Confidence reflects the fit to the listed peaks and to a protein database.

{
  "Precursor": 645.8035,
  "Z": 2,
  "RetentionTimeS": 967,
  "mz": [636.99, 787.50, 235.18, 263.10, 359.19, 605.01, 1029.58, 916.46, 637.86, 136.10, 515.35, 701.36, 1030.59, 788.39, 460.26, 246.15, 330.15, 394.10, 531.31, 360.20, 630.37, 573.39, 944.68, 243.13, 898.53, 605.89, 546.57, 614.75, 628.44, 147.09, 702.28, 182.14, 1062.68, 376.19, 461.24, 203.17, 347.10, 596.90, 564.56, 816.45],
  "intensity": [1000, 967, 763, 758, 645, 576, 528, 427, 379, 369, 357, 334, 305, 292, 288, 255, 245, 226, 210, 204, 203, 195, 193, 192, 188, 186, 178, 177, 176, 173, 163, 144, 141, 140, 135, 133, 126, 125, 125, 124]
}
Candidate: QAM(+15.99)QDAGLTPDK (0.99)
Modified residues: oxidation on M3
Elemental formula: C52H87N15O21S
Bond coverage: 10 of 11
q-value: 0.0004
Organism: Ruminiclostridium cellulolyticum
Order not fixed by the main ion series: Q1-A2
Annotated peaks:
y1: 147.09
b2-H2O: 182.14
b3-NH3: 330.15
b3: 347.10
y3: 359.19
y3 iso1: 360.20
y4: 460.26
y10++: 546.57
y5: 573.39
y6: 630.37
parent-H2O++: 636.99
y7: 701.36
y7 iso1: 702.28
y8: 816.45
b10: 1029.58
b10 iso1: 1030.59

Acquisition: Sample details: organism: Ruminiclostridium cellulolyticum + Desulfovibrio vulgaris + Methanospirillum hungatei + Methanosaeta concilii; strain: H10 + Hildenborough + JF-1 + GP6; material: cells (quad-culture cell pellet); medium: modified VM medium with 10 g/L cellulose. The proteins underwent trypsin digestion. Mass spectrometer: LTQ Orbitrap Elite. Fragmentation method: HCD. Expect fragment mass errors of up to 0.5 m/z.